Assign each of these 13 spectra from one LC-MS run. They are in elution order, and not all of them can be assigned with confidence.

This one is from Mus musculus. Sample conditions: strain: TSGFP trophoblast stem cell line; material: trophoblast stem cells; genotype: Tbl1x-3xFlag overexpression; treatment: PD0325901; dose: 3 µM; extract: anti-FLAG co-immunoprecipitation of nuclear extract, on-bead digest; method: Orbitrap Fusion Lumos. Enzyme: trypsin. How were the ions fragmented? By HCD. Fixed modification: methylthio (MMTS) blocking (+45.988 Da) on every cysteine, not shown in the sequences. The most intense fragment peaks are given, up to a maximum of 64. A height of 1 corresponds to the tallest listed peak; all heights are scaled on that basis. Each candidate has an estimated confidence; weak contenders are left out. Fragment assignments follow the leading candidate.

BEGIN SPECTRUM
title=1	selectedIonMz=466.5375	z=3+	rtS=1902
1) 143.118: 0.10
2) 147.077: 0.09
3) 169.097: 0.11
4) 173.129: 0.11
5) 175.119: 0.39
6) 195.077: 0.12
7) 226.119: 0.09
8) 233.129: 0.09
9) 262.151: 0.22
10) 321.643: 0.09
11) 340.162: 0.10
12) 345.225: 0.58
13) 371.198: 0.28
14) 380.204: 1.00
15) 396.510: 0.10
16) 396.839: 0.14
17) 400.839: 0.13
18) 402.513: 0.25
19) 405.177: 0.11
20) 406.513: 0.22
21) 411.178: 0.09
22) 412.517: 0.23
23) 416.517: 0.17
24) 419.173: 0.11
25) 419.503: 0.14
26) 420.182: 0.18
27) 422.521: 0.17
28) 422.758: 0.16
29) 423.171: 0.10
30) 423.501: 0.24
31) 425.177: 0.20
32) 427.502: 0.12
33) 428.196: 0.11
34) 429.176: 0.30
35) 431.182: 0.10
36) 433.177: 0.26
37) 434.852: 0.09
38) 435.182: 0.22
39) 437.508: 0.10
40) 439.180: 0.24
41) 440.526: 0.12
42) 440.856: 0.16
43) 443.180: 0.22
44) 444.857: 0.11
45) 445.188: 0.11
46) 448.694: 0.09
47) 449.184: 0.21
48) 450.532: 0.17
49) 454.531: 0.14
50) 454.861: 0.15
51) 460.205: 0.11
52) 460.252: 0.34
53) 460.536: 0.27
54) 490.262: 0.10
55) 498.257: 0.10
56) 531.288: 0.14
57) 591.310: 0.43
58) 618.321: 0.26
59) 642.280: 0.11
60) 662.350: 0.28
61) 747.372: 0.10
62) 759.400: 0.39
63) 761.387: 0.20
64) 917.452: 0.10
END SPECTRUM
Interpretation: no confident match

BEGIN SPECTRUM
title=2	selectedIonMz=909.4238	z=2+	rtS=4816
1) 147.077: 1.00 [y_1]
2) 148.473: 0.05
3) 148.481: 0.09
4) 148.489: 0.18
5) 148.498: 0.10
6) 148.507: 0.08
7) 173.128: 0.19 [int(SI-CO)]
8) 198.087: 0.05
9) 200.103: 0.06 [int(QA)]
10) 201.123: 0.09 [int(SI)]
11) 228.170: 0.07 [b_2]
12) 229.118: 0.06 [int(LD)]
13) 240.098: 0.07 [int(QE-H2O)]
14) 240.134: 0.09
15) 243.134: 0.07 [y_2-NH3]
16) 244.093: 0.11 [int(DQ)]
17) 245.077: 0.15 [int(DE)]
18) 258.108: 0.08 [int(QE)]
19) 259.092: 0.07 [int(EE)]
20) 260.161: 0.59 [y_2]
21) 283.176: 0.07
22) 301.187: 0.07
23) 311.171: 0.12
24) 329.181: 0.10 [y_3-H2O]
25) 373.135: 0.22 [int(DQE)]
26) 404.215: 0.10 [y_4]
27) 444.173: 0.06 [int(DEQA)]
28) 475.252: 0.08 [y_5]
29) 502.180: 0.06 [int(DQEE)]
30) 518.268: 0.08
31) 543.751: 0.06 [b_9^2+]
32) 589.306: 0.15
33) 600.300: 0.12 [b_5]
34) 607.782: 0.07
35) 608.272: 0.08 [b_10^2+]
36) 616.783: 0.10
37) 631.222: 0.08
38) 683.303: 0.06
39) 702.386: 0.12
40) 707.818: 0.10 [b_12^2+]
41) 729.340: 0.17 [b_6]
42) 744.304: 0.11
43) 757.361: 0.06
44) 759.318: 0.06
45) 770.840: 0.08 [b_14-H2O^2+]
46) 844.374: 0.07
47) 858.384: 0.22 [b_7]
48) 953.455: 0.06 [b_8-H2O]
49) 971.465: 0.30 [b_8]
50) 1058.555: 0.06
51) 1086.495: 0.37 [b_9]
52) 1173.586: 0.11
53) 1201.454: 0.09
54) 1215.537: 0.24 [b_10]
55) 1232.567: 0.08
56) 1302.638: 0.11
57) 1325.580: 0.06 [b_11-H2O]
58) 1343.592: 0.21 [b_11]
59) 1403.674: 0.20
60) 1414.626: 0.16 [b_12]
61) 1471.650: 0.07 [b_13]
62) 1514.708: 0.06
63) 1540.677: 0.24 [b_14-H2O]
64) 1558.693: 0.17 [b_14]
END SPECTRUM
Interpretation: VKDQEEELDEQAGSIQ (99%)
Modified residues: none | Formula: C74H120N20O33 | Species: Mus musculus

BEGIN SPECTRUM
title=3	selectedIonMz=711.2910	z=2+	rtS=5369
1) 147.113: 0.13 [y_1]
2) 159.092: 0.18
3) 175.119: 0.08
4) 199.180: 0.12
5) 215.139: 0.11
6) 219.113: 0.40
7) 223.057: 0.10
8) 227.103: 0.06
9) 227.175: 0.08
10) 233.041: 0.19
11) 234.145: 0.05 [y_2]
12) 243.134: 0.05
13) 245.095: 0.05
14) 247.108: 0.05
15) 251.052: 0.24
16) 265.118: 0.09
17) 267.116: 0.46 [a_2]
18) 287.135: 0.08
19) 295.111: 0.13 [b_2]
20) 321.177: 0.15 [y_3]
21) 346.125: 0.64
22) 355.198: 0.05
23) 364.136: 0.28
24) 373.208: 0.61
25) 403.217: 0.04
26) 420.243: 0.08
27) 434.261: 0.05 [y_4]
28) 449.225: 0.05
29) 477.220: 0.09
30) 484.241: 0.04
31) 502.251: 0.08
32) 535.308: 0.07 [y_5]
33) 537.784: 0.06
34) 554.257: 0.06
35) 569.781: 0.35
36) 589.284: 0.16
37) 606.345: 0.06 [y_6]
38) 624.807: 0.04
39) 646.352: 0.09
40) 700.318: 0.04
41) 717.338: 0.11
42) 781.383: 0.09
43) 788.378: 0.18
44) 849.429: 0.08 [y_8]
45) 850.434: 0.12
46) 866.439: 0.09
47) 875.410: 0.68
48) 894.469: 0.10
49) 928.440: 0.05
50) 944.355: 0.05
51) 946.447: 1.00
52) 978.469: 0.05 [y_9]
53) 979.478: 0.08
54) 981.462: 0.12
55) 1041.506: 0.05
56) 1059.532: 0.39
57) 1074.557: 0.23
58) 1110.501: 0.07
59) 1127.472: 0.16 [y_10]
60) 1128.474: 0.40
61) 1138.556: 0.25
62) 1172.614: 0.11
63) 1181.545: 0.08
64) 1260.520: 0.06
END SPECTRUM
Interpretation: YMCEN(deam)QATISSK (60%); or YMCENQ(deam)ATISSK (30%)
Species: Mus musculus

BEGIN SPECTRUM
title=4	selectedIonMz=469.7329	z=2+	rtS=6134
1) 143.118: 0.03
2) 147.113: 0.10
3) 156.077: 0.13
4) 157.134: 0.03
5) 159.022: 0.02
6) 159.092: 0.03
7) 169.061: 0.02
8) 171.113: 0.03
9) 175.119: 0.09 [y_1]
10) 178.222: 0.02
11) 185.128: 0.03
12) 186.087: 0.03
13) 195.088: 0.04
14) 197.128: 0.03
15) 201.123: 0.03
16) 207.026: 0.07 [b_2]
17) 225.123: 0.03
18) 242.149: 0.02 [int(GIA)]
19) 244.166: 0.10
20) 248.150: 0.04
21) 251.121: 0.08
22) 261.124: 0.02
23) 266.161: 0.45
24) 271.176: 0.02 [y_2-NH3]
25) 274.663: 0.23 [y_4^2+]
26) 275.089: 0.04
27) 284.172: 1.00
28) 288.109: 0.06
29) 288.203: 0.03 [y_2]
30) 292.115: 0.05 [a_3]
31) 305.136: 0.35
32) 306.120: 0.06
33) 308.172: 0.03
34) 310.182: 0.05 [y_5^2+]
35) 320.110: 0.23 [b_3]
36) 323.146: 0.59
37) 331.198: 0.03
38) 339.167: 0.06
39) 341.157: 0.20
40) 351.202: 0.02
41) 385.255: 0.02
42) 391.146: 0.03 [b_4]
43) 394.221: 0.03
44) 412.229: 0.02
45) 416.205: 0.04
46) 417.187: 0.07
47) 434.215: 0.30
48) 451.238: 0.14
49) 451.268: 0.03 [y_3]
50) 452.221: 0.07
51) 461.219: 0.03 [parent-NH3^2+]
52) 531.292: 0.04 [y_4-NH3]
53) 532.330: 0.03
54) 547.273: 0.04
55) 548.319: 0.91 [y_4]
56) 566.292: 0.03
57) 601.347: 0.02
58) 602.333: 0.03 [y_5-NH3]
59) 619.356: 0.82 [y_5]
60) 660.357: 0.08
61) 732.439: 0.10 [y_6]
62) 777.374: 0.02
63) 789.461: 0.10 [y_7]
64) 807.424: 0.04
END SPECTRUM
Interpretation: CGIAPYIR (99%)
Modified residues: only the fixed ones | Formula: C41H67N11O10S2 | Species: Mus musculus

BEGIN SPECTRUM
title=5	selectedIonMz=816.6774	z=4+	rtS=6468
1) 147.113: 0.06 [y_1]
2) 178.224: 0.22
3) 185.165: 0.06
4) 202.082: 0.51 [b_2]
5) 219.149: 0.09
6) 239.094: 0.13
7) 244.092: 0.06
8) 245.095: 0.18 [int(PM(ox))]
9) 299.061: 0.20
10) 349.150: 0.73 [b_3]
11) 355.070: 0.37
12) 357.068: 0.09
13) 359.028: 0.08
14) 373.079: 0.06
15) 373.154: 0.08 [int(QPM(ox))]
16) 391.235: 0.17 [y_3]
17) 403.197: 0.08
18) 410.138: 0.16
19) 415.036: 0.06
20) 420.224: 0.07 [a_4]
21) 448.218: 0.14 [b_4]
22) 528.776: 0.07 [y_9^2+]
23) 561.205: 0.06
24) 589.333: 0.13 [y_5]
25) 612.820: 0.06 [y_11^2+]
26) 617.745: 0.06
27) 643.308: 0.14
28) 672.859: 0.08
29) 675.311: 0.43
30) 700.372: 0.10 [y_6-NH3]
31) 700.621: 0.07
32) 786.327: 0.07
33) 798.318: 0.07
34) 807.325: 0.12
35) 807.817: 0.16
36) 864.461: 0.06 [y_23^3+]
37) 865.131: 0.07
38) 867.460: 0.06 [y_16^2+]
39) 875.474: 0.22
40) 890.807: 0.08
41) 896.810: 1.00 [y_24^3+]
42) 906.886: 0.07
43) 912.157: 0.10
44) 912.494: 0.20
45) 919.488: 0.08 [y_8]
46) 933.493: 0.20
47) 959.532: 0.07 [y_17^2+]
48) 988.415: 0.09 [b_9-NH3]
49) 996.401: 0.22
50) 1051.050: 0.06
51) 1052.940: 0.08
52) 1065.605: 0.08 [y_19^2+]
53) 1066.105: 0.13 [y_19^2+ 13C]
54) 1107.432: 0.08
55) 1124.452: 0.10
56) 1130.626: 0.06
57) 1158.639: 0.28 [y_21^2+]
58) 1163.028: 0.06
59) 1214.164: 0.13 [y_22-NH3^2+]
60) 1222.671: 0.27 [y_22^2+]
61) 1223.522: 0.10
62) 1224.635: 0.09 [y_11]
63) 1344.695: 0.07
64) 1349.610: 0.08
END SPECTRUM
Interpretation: SNFVQPM(ox)QGEVIR(me2)PPLTTPAHTTQPTPFK (80%); or SNFVQP(ox)MQGEVIR(me2)PPLTTPAHTTQPTPFK (5%)
Species: Mus musculus

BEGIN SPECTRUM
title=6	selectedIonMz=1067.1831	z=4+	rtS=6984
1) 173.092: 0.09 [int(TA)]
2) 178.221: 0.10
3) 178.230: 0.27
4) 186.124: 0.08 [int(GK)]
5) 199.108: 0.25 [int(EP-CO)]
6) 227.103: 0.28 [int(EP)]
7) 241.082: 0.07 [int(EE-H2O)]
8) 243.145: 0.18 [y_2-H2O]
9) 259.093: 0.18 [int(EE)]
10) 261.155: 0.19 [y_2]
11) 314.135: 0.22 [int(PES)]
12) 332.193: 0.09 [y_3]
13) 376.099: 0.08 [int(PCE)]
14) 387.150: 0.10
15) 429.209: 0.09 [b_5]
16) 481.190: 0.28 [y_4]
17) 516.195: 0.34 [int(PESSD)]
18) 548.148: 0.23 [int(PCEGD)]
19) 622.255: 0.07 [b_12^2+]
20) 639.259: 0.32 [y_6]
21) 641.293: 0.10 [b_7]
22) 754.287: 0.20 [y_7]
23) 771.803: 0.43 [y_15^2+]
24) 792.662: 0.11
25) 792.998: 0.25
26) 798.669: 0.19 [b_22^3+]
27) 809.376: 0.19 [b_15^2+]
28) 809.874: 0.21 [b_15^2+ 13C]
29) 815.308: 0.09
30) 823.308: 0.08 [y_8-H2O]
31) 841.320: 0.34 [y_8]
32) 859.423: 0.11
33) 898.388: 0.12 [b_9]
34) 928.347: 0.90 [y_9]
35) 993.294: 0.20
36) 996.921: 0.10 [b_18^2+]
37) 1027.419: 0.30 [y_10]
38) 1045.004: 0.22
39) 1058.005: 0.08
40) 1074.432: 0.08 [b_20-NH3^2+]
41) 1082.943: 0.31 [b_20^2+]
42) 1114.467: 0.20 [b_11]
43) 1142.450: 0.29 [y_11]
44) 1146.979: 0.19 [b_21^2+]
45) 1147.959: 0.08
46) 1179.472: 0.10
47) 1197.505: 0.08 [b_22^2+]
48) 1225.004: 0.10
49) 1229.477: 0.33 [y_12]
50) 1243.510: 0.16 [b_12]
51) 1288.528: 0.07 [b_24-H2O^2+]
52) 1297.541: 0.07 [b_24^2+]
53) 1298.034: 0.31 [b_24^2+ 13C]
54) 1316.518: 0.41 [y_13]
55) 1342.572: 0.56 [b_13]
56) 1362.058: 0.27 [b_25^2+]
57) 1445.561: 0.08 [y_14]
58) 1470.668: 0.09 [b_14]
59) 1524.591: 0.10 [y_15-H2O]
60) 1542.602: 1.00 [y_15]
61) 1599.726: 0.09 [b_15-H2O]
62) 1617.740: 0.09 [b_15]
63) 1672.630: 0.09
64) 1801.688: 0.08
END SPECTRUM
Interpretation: DAGGKPDQESEEVKFPCEGDQTAEEPESSDVSSDSACANK picked at isotope +1 (99%)
Modified residues: only the fixed ones | Formula: C169H262N46O75S4 | Species: Mus musculus

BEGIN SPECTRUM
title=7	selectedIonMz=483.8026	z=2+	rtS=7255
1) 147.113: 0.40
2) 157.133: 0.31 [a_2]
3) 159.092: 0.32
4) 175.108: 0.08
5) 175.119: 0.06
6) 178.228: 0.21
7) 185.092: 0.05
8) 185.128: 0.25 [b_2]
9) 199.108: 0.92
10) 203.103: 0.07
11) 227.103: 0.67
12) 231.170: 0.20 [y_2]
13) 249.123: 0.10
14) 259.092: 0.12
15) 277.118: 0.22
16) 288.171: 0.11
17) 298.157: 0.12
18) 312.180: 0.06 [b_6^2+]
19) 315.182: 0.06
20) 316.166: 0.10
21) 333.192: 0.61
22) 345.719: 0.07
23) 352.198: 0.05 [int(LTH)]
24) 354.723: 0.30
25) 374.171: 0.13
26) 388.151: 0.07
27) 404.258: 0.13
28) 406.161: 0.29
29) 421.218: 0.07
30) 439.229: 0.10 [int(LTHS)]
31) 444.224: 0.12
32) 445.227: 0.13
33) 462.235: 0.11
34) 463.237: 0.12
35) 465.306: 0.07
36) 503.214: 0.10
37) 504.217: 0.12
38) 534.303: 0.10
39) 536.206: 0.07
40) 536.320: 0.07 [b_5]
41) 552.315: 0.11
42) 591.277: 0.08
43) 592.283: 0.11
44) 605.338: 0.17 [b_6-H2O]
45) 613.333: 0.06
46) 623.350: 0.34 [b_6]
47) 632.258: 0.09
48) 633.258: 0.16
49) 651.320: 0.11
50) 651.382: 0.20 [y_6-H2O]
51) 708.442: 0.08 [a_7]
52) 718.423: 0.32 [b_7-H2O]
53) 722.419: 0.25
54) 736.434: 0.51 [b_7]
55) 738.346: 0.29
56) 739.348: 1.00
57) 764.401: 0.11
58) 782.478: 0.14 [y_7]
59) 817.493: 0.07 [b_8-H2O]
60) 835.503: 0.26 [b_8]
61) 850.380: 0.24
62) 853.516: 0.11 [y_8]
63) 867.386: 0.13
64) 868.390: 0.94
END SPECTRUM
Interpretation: LALTHSLVL (99%)
Modified residues: none | Formula: C45H79N11O12 | Species: Mus musculus

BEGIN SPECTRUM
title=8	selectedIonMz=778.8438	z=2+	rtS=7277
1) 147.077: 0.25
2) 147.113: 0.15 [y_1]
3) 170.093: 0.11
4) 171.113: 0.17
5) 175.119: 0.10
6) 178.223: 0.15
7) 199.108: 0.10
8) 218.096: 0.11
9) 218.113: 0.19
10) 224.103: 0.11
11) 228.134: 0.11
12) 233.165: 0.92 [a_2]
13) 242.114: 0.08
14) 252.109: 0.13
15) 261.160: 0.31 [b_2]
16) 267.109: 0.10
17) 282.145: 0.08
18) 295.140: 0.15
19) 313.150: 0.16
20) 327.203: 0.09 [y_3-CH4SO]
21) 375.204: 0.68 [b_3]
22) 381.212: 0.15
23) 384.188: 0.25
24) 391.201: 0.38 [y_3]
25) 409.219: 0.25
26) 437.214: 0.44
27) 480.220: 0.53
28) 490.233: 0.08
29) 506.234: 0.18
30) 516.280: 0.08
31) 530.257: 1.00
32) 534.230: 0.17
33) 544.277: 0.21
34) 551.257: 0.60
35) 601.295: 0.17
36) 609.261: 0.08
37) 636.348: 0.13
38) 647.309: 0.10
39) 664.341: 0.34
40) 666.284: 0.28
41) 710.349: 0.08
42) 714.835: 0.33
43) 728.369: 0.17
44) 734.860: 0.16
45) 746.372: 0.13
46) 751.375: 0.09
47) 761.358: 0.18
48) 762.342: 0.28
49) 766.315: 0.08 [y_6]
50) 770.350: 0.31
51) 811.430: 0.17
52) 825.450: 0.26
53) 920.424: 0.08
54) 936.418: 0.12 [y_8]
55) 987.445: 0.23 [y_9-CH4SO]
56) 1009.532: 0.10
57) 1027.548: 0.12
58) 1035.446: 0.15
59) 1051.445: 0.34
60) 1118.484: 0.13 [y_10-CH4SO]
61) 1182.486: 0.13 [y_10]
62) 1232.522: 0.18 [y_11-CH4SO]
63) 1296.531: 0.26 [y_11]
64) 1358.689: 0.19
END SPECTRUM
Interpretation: FINMN(deam)GLMEDPM(ox)K (90%); or FINMN(deam)GLM(ox)EDPMK (5%)
Modified residues: deamidation on N5 and oxidation on M12 | Formula: C66H105N15O22S3 | Species: Mus musculus

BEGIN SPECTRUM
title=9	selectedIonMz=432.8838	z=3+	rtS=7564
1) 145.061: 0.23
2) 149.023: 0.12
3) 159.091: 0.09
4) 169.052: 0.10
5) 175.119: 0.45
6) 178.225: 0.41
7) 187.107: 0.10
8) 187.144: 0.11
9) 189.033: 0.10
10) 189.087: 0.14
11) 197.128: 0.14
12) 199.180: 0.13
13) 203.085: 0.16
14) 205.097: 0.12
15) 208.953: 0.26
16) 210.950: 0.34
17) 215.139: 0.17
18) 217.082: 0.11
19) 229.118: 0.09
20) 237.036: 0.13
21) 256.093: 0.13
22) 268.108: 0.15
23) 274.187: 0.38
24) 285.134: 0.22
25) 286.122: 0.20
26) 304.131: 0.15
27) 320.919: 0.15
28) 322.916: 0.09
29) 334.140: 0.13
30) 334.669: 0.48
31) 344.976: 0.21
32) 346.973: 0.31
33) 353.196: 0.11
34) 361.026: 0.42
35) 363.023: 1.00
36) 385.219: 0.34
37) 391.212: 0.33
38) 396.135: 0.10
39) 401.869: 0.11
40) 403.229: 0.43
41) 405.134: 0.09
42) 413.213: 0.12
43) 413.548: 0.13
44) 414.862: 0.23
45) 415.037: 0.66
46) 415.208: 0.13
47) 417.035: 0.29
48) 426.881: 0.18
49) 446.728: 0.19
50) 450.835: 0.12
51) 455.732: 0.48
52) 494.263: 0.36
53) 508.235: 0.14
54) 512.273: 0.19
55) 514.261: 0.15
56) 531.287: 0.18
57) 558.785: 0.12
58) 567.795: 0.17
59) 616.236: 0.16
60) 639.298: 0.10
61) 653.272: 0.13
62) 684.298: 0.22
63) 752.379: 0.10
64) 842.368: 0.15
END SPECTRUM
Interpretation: none found

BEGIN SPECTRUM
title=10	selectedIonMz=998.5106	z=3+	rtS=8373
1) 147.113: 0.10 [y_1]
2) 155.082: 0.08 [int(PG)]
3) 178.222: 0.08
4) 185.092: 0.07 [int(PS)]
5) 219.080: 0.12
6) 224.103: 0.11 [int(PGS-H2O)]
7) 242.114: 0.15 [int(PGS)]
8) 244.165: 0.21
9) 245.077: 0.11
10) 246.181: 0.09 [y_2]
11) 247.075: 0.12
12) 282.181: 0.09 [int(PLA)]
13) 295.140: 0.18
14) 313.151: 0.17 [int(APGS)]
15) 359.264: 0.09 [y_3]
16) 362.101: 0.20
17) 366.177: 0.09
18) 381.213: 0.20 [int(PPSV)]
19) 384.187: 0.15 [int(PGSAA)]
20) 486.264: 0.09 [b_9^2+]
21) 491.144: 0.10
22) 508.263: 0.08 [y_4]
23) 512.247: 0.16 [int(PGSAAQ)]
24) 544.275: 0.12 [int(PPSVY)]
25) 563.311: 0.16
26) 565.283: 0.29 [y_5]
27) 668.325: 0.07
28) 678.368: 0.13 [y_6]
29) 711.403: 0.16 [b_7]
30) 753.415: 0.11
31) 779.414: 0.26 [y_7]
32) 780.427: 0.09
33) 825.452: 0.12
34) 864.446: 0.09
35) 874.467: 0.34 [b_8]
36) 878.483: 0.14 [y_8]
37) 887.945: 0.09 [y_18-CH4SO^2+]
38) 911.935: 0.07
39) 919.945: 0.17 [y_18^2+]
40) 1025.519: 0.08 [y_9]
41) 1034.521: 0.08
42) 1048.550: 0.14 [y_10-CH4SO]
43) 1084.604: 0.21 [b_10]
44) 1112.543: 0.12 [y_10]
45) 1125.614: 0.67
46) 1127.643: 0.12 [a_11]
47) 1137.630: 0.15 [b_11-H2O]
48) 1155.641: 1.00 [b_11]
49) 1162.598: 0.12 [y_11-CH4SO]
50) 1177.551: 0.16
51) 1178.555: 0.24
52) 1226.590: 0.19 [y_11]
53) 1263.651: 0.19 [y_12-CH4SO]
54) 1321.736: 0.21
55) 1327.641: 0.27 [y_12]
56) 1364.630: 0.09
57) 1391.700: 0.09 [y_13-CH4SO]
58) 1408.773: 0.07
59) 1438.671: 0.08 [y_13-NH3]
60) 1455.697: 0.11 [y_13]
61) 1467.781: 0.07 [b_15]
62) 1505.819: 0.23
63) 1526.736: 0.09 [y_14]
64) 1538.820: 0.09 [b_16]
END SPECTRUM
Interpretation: KTTPPSVYPLAPGSAAQTNSM(ox)VTLGCLVK (99%)
Modified residues: oxidation on M21 | Formula: C130H217N33O41S3

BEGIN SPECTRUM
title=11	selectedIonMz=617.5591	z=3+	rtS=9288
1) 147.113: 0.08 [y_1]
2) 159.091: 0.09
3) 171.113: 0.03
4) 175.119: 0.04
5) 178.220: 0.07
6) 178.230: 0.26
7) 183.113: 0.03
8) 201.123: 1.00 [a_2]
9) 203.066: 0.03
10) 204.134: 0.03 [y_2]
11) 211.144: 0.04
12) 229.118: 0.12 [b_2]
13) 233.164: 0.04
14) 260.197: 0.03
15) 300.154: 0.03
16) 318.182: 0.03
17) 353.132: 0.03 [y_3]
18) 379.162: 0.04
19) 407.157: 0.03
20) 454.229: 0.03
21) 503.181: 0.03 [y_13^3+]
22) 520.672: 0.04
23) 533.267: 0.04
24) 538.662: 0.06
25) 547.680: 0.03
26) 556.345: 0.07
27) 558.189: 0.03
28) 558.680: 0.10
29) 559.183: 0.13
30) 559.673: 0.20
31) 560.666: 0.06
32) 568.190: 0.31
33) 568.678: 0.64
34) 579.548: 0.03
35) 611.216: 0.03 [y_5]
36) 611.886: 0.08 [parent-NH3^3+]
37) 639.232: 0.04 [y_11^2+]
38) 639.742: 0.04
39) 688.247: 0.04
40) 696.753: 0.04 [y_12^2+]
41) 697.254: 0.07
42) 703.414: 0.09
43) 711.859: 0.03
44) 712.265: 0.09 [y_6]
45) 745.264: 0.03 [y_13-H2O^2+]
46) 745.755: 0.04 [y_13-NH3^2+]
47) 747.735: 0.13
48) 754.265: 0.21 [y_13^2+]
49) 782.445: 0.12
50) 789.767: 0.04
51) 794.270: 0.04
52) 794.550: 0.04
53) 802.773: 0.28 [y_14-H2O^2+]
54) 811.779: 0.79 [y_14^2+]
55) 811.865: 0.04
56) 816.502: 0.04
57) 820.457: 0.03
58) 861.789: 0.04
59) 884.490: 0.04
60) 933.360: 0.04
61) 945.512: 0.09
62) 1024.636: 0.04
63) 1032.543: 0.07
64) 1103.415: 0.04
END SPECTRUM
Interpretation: DIDDDLEGEVTEECGK with a calcium ion in place of two protons (+37.947 Da); the site is not settled (90%)
Species: Mus musculus

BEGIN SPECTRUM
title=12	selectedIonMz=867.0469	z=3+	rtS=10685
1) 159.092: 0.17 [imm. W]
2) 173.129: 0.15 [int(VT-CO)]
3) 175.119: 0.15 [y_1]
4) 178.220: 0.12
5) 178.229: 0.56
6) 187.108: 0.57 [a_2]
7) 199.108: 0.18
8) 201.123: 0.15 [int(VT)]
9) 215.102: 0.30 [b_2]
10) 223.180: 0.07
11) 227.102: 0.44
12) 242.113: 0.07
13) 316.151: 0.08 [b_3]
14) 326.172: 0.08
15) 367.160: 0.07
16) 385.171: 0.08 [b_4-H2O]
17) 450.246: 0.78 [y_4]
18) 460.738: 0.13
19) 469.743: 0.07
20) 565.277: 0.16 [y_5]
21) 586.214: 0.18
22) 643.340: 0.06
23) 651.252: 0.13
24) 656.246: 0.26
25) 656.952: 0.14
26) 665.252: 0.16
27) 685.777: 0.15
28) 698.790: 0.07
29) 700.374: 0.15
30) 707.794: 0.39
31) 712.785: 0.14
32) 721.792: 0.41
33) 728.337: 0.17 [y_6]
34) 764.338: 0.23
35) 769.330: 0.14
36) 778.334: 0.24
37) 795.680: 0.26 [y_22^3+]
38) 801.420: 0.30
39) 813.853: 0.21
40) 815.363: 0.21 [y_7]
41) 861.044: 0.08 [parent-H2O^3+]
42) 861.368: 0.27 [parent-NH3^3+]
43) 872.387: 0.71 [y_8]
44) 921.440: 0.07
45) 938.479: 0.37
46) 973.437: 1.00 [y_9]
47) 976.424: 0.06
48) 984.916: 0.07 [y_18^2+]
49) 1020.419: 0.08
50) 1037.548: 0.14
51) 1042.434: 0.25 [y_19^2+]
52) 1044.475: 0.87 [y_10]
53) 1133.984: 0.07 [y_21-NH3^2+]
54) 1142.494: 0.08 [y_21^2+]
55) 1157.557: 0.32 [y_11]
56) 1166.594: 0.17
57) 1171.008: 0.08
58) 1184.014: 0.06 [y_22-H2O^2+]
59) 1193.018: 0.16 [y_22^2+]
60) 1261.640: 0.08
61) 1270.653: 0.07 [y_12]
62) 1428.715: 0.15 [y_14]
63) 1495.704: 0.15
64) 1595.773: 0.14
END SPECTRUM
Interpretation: DVTSLDWNSDGTLLATGSYDGFAR and a calcium ion in place of two protons (+37.947 Da), position not fixed by the fragments (90%)
Species: Mus musculus

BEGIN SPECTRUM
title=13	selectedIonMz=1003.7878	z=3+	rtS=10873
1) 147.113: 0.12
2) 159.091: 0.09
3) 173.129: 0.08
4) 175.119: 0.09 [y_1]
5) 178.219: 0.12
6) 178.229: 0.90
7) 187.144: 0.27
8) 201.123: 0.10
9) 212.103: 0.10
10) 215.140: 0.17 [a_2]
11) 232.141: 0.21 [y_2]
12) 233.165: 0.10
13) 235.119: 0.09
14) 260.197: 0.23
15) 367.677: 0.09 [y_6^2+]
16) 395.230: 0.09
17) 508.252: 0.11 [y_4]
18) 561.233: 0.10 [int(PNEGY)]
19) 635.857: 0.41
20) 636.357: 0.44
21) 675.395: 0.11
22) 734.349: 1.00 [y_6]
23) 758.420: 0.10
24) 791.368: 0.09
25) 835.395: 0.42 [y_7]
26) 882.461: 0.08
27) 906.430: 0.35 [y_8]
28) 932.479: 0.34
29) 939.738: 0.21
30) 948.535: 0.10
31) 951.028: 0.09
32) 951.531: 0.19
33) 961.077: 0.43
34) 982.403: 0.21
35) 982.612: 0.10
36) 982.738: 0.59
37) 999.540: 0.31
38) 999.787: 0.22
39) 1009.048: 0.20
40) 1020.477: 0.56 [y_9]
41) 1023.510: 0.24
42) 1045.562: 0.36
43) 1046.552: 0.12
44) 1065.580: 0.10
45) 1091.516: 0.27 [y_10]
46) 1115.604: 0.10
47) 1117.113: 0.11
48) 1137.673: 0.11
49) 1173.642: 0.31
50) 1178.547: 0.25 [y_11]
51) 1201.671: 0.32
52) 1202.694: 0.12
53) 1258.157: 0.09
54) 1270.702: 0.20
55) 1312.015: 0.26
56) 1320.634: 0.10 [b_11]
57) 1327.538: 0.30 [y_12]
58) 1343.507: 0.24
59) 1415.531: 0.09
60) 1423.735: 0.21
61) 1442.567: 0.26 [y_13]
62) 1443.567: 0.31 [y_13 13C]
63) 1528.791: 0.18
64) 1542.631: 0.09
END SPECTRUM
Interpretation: LEKPNEGYLEFFVDCSANATPEFEGR picked at isotope +1 (90%)
Modified residues: only the fixed ones | Formula: C133H194N32O44S2 | Species: Mus musculus